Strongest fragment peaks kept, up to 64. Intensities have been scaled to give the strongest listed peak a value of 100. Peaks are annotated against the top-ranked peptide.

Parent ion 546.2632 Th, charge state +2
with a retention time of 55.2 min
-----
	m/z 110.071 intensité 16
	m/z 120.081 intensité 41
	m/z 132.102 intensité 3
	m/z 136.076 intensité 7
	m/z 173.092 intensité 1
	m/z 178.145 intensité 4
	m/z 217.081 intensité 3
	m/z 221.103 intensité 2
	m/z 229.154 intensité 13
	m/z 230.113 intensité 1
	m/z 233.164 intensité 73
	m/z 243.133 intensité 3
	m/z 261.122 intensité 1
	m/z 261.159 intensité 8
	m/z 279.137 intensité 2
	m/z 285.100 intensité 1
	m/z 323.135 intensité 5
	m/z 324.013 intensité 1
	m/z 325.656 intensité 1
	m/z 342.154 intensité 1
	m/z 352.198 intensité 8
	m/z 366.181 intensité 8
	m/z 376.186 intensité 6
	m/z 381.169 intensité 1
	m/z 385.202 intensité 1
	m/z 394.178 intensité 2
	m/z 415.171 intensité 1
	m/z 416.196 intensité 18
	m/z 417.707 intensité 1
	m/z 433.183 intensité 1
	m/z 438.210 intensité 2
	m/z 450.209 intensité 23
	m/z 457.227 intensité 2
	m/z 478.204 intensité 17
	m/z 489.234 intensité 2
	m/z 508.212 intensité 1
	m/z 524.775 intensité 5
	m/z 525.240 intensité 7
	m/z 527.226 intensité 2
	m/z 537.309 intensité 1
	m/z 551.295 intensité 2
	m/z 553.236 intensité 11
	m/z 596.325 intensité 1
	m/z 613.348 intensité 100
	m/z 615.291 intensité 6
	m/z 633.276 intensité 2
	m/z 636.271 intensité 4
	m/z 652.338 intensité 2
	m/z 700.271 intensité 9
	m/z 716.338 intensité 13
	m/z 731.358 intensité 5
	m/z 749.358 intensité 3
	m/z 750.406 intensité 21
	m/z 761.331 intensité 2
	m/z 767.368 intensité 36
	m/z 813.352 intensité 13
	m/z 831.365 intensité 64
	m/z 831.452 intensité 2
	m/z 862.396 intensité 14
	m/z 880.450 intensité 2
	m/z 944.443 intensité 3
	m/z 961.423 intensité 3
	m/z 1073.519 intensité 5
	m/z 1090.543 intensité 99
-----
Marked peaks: y1 +L at 132.102, y2 +M[+15.9949] at 279.137, y3 +H at 416.196, y5 +AQ at 615.291, y6 +T at 716.338, y7 +D at 831.365, y8 +I at 944.443, b2 +FI at 261.159, b3 +D at 376.186, y3-CH4SO at 352.198, y4-NH3 at 527.226, y5-CH4SO at 551.295, y6-CH4SO at 652.338, y7-CH4SO at 767.368, y7-H2O at 813.352, y8-CH4SO at 880.450, a2 at 233.164, internal TAQH at 438.210, imm(H) at 110.071, imm(F) at 120.081
Peptide: FIDTAQHM[+15.9949]L
ID confidence: 0.99
Calculated mass: 1090.5117 Da | Error: +0.1 ppm | Explained intensity: 45% | Cleavages seen: 7 of 8 | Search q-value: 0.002 | From protein: Gamma-tubulin complex component 4 (TUBGCP4, Q9UGJ1) | Taxon: Homo sapiens | Measured neutral mass: 1090.512 Da

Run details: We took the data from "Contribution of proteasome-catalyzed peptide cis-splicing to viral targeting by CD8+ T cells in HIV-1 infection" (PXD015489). Sample origin: Homo sapiens. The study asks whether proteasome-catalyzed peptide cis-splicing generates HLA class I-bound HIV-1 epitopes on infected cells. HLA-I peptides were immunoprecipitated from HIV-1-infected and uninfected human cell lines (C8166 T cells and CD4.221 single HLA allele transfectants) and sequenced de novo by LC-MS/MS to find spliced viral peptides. Sample details: strain: CD4.221 HLA-C*03:03 transfectant; material: B cell line cells; treatment: HIV-1 NL4-3 infection; extract: HLA class I-bound peptides (W6/32 immunoprecipitation). The experiment did not involve protease digestion of the sample. Data acquired on Orbitrap Fusion Lumos.